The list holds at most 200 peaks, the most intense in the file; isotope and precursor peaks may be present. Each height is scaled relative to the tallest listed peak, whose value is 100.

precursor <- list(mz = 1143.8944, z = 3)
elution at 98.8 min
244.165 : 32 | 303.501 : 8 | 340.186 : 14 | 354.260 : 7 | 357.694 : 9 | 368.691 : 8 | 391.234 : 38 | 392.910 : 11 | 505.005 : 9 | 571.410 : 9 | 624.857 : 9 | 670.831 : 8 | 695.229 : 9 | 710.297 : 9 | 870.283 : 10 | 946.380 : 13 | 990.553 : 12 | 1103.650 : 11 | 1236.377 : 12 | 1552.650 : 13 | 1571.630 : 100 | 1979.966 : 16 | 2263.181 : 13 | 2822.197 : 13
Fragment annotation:
* 244.17 = y2 +PK
* 391.23 = y3 +F
* 990.55 = y9
* 1103.65 = y10 +L
* 340.19 = int PIE
Shortlist:
* VC[Carbamidomethyl]EDDNESPIEVPIEDDGTVLLATLQSVFPK: 60%
Measured neutral mass: 3428.661 Da

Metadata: Organism: Schistosoma mansoni. Sample details: material: esophageal fragment; time: adult, 45 days after mouse infection. The protein sample was treated with trypsin for digestion.